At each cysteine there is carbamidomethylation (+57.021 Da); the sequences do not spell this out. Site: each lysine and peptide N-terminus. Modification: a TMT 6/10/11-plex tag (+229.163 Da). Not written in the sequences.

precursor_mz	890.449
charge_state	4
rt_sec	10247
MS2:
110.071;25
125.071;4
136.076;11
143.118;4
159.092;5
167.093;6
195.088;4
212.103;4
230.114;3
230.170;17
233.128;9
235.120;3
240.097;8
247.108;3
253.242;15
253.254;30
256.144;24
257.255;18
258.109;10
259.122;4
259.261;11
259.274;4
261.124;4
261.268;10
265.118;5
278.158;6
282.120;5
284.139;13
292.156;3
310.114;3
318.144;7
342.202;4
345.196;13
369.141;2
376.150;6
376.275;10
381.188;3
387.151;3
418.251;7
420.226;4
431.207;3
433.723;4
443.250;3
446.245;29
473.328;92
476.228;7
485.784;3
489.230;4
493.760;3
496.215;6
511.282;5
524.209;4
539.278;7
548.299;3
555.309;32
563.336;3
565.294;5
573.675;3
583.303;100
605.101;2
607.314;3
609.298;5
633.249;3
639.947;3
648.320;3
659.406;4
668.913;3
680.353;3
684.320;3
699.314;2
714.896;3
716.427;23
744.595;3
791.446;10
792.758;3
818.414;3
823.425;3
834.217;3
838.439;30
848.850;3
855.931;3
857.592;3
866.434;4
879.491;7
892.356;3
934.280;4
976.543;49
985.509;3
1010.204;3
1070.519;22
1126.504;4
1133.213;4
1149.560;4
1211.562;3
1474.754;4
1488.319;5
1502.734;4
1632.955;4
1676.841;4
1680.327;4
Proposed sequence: DTHPWFGIEQEYTLLDVDGHPYGWPK (90%)
Intensity explained: 68%; Cleavages seen: 12 of 25; Protein match: Glutamine synthetase (MGAL_10B038405, A0A8B6F225); Location: 151-176; Taxon: Mytilus galloprovincialis; Precursor neutral mass: 3557.767 Da; Order taken from the database: F6-G7, I8-H20
Annotated peaks: 110.071 -> imm. H | 136.076 -> imm. Y | 159.092 -> imm. W | 167.093 -> internal GH-CO | 195.088 -> internal GH | 230.114 -> internal EQ-CO | 230.170 -> cleaved tag | 233.128 -> internal PY-CO | 235.120 -> internal HP | 240.097 -> internal EQ-H2O | 247.108 -> internal YT-H2O | 256.144 -> internal PW-CO | 258.109 -> internal EQ | 261.124 -> internal PY | 265.118 -> internal YT | 284.139 -> internal PW | 292.156 -> b3++ | 310.114 -> internal DGH | 318.144 -> internal PYG | 342.202 -> internal LLD | 345.196 -> b1+ | 369.141 -> internal EQE-H2O | 376.275 -> y1+ | 387.151 -> internal EQE | 418.251 -> a2+ | 431.207 -> internal PWF | 433.723 -> b5++ | 443.250 -> internal TLLD | 446.245 -> b2+ | 473.328 -> y2+ | 555.309 -> a3+ | 565.294 -> b3-H2O+ | 583.303 -> b3+ | 659.406 -> y3+ | 680.353 -> b4+ | 716.427 -> y4+ | 838.439 -> a5+ | 866.434 -> b5+ | 879.491 -> y5+ | 976.543 -> y6+ | 1070.519 -> b7+

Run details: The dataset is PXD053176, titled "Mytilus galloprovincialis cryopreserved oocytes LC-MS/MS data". The sample was taken from Mytilus galloprovincialis. Sample details: material: oocytes; multiplexed conditions: seawater control, DMSO 1.5 M, ethylene glycol 1.5 M, each cryoprotectant with flash freezing or monitored slow freezing; fraction: 5. Enzyme: trypsin. Spectrometer: LTQ Orbitrap Elite.